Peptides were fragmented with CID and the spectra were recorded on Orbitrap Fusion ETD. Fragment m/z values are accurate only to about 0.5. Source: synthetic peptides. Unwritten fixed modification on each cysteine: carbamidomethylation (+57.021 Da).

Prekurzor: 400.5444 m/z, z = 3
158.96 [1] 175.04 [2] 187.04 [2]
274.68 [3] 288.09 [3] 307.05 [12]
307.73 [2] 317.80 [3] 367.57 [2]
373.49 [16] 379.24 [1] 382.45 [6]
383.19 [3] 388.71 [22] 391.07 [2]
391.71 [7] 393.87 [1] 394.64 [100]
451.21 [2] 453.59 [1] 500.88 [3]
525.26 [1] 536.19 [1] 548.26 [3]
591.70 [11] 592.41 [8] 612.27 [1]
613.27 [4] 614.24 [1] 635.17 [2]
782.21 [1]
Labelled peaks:
274.68 → y4^2
288.09 → y2
317.80 → b6-H2O^2
382.45 → y6^2
391.07 → b7-H2O^2
394.64 → precursor-H2O^3
451.21 → y7^2
500.88 → y8^2
548.26 → y4
Possible identities:
#1 QAVHSEM[+15.9949]LLR, 99%
PTMs: oxidation on M7
Formula: C50H86N16O16S
Theoretical neutral mass: 1198.6128 Da
Error: -1.2 ppm
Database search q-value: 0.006